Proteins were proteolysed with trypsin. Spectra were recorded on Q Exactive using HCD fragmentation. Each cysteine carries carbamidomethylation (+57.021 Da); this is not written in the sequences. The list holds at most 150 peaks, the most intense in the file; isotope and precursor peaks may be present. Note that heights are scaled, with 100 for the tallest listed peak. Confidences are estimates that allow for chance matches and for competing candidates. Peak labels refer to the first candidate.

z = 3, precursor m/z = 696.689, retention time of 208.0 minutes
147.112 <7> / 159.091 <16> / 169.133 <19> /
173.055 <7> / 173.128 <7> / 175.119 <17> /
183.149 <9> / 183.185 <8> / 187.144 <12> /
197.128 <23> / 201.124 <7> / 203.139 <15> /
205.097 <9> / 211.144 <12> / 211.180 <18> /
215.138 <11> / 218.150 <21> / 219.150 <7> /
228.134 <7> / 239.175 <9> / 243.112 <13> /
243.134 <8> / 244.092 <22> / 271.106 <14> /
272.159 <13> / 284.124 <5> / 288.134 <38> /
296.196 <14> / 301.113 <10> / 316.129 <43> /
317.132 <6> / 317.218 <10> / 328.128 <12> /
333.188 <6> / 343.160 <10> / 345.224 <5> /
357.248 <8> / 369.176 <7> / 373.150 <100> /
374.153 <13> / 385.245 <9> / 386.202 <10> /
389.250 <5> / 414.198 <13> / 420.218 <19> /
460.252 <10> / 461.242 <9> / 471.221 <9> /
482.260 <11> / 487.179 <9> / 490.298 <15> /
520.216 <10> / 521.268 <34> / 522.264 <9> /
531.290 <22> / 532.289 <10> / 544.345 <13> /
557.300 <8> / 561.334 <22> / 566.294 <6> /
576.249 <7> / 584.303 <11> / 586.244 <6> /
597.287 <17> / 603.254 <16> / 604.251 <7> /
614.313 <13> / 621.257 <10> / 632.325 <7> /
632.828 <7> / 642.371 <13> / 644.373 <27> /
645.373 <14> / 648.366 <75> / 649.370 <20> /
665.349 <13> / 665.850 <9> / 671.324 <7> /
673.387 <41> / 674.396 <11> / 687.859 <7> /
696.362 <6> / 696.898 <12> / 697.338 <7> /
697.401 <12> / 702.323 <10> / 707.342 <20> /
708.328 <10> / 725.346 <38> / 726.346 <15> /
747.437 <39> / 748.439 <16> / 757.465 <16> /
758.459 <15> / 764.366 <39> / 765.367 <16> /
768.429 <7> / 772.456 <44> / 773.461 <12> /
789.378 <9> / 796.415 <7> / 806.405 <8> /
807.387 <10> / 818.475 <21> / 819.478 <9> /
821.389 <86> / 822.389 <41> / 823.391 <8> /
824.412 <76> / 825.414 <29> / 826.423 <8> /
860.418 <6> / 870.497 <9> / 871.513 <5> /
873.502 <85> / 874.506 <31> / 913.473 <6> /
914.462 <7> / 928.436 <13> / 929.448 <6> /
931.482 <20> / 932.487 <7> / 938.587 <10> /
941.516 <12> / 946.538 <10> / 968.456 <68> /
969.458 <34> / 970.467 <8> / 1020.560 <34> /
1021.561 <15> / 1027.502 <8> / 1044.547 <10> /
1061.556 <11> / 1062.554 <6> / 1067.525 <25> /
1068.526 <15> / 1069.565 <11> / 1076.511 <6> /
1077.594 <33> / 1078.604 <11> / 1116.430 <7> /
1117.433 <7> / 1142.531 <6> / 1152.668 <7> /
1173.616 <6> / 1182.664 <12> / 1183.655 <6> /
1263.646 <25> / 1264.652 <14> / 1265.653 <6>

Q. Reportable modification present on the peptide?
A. No modification to report.

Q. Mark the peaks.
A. 175.12 = y1, 389.25 = y3, 490.30 = y4, 561.33 = y5, 648.37 = y6, 747.44 = y7, 818.48 = y8, 946.54 = y9, 1061.56 = y10, 173.06 = b2, 244.09 = b3, 301.11 = b4, 414.20 = b5, 471.22 = b6, 584.30 = b7, 928.44 = b10, 1027.50 = b11, 1142.53 = b12, 566.29 = b7-H2O, 386.20 = a5, 649.37 = y6 iso1, 748.44 = y7 iso1, 819.48 = y8 iso1, 929.45 = b10 iso1, 1062.55 = y10 iso1

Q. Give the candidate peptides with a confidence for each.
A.
1. DGAGLGLSEQVDQAVSATLTR | 99%

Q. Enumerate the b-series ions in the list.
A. b2, b3, b4, b5, b6, b7, b10, b11 and b12.

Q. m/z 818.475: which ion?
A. Peak m/z 818.475 -> y8: the last 8 residues (AVSATLTR), charge 1+.

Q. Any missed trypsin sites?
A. Zero missed sites.